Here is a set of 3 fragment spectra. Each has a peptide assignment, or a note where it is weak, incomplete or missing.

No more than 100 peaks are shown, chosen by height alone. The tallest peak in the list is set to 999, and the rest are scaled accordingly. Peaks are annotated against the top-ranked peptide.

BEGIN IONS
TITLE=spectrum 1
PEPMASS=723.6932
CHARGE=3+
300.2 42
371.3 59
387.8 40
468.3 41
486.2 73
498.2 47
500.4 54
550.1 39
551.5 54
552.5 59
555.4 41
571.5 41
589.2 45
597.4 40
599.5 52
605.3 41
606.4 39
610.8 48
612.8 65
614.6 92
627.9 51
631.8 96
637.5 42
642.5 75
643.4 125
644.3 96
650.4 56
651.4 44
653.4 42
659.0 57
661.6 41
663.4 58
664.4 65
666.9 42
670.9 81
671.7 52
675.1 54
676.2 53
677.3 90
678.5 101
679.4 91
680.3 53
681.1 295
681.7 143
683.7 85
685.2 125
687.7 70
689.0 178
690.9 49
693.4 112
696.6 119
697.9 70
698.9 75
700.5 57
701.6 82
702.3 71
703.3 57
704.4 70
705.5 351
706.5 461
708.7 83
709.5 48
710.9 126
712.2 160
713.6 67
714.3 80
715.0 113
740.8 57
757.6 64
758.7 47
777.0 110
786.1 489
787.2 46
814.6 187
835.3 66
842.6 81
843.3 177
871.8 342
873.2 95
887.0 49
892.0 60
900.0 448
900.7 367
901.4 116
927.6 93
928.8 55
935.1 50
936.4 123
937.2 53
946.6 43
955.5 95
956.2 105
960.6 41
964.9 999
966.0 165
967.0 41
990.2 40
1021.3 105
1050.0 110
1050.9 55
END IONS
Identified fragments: b5 = 486.2, y10²⁺ = 614.6, y16³⁺ = 643.4, y11²⁺ = 670.9, b12²⁺ = 678.5, y13²⁺ = 786.1, y7 = 814.6, y14²⁺ = 842.6, y15²⁺ or b16²⁺ = 900.0, y8 = 927.6, y16²⁺ = 964.9, y17²⁺ = 1021.3, y18²⁺ = 1050.0
Peptide: AGIEDIETLE(+57.02)NLSLDQHSK (25%); alternatively AGIEDIE(+57.02)TLENLSLDQHSK (20%); alternatively AGIEDIETLENLSLDQH(+57.02)SK (15%); alternatively AGIEDIETLENLSLD(+57.02)QHSK (5%); alternatively something else (35%)

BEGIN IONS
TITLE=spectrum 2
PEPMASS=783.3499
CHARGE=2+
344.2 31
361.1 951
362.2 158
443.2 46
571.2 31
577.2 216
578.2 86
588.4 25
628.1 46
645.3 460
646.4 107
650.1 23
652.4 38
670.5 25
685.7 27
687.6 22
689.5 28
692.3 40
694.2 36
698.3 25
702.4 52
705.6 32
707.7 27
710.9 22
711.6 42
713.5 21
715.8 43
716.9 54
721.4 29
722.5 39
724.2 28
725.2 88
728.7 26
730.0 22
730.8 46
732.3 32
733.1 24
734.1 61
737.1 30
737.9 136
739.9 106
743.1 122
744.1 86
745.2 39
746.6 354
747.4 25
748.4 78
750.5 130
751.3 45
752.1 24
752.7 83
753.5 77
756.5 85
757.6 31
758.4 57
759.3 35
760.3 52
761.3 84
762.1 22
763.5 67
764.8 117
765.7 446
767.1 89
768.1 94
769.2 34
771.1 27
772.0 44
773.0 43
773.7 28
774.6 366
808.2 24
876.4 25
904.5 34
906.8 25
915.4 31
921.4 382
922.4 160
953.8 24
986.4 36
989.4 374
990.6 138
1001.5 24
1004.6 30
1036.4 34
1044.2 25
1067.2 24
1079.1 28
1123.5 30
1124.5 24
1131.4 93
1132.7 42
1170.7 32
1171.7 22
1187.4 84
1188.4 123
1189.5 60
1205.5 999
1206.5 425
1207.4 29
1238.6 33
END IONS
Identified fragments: y2-NH3 = 344.2, y2 = 361.1, y2 isotope = 362.2, b3 = 443.2, y4 = 577.2, y4 isotope = 578.2, b5-NH3 = 628.1, b5 = 645.3, b5 isotope = 646.4, y5 = 692.3, precursor-H2O²⁺ = 774.6, y7 = 921.4, y7 isotope = 922.4, b8 = 989.4, y8 = 1036.4, y9 = 1123.5, y9 isotope = 1124.5, b10-H2O = 1187.4, b10-NH3 = 1188.4, b10-NH3 isotope = 1189.5, b10 = 1205.5, b10 isotope = 1206.5, y10 = 1238.6
Peptide: (+57.02)-NRDSDKTDTDWR (55%); alternatively NRD(+57.02)SDKTDTDWR (10%); alternatively something else (35%)

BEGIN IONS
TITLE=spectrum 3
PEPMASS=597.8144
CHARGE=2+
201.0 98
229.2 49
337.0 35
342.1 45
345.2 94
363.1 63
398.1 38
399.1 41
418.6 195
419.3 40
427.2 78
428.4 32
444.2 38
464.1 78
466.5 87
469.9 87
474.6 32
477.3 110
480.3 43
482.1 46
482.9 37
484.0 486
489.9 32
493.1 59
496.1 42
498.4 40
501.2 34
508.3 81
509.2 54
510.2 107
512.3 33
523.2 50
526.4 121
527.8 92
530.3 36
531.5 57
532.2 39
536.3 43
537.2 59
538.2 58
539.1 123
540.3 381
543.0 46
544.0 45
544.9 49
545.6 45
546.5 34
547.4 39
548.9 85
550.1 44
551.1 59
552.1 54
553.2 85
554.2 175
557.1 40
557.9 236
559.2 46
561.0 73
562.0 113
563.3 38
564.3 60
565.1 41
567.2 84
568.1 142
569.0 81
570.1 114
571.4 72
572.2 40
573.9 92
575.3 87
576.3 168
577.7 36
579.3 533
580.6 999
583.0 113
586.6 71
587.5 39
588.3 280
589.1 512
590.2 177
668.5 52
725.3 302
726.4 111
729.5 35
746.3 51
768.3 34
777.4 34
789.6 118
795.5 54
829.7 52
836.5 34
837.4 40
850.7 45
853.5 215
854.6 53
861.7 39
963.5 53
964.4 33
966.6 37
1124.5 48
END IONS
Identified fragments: a2 = 201.0, b2 = 229.2, b3 = 342.1, y3 = 345.2, y8²⁺ = 484.0, b5-NH3 = 510.2, y4 = 539.1, y9²⁺ = 540.3, precursor-H2O²⁺ = 589.1, y6 = 725.3, y6 isotope = 726.4, y7 = 853.5, y7 isotope = 854.6, b8 = 963.5, b8 isotope = 964.4, y8 = 966.6
Peptide: DIIQGEH(+57.02)LGR (65%); alternatively DIIQGE(+57.02)HLGR (10%); alternatively something else (25%)

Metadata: The sample was prepared from Mus musculus. FLAG immunoprecipitation from whole cell extracts, SDS-PAGE with silver staining, in-gel digestion implied, shotgun LC-MS/MS on an LTQ Orbitrap. Cleavage enzyme: trypsin. The instrument in this experiment was LTQ Orbitrap. Low-resolution MS/MS; allow 0.5 m/z on fragment masses.